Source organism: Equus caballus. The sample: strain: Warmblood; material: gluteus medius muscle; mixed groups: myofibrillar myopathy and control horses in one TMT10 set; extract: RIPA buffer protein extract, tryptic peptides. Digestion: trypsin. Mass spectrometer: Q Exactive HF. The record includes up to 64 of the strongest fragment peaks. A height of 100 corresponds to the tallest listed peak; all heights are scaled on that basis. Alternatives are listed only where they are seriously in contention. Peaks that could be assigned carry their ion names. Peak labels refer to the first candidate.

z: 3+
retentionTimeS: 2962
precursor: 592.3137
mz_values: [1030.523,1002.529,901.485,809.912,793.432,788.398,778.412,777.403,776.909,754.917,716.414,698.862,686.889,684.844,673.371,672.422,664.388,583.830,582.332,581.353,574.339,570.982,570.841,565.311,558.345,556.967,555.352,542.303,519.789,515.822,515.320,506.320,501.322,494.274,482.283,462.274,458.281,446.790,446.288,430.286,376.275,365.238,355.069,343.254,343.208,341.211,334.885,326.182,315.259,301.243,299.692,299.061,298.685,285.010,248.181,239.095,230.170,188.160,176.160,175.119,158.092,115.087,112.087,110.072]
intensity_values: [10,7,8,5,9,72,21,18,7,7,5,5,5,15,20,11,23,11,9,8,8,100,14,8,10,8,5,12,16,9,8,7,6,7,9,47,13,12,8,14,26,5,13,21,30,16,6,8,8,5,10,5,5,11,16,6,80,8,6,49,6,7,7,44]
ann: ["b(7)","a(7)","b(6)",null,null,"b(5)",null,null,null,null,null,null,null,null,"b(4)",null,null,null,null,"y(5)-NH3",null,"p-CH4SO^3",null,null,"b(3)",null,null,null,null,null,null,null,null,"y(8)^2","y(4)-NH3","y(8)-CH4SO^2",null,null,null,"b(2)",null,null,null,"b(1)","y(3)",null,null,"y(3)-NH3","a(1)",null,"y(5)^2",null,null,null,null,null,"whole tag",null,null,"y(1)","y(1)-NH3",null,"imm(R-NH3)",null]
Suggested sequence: (+229.16)-LSQDDLEM(+15.99)VRPAR (almost certain)
Modified residues: a TMT 6/10/11-plex tag on the N-terminus and oxidation on M8
Molecular formula: C71[13C]4H128N21[15N]O25S
Mass error: -3.0 ppm
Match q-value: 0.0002
From protein: Titin (TTN, A0A5F5PKC5)
Organism: Equus caballus
Precursor neutral mass: 1773.919 Da